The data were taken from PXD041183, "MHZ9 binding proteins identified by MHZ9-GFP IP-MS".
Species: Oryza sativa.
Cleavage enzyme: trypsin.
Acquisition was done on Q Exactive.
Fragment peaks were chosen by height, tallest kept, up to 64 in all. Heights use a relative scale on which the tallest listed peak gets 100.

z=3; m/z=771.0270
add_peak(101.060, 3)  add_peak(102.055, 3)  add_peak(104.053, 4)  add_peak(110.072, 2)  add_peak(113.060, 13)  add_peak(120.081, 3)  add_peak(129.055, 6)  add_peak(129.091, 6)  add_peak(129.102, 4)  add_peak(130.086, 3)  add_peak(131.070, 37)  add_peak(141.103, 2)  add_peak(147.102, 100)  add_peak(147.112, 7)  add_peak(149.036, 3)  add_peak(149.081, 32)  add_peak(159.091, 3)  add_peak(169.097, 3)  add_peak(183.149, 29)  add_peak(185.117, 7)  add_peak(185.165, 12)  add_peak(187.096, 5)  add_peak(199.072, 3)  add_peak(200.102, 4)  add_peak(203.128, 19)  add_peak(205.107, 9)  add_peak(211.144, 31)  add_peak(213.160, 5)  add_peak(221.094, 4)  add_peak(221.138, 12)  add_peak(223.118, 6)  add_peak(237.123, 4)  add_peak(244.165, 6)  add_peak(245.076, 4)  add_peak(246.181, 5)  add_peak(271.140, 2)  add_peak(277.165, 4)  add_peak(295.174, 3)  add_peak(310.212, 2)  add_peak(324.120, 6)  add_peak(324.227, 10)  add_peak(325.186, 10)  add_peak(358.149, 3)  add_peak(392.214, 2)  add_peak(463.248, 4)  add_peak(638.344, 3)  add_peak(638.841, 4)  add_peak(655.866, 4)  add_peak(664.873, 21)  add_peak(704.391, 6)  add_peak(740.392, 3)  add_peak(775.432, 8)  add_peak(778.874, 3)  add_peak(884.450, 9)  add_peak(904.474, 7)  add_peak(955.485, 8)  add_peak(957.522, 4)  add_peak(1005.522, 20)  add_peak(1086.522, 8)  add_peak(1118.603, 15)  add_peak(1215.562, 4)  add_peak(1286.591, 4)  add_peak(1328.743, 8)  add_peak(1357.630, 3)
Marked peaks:
147.112 → y1 +K
246.181 → y2 +V
740.392 → y6
884.450 → y8 +GS
955.485 → y9 +A
1086.522 → y10 +M
1215.562 → y11 +E
1286.591 → y12 +A
1357.630 → y13 +A
778.874 → y16²⁺ +GAA
245.076 → b2 +ED
129.102 → y1-H2O
130.086 → y1-NH3
324.120 → b3-H2O
102.055 → a1
104.053 → imm. M
110.072 → imm. H
159.091 → imm. W
First choice: EDPLNWGAAAAEMAGSHLDEVK (fairly high)
Modified residues: none; Elemental formula: C99H151N27O35S; Theoretical neutral mass: 2310.0587 Da; Share of listed intensity explained: 14%; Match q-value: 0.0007; Observed mass: 2310.059 Da